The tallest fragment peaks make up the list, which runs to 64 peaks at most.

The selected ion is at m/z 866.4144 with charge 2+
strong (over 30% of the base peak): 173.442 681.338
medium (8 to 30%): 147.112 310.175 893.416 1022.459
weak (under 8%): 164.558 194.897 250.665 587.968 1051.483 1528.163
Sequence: RYVFDPDEISEAYK [90%]
Modifications: none; Elemental formula: C79H114N18O26; Precursor error: -0.5 ppm; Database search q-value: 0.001; Measured neutral mass: 1730.814 Da; Residues the ladder does not order: R1-D5, P6-D7, I9-A12
Identified fragments:
* 681.34 = b5
* 1022.46 = b8
* 310.18 = y2
* 147.11 = y1
* 893.42 = b7
* 1051.48 = y9

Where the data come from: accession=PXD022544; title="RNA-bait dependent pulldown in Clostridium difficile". Origin (species): Clostridioides difficile 630. Digestion was done with trypsin. The measurements used Orbitrap Fusion as the mass spectrometer and HCD for fragmentation.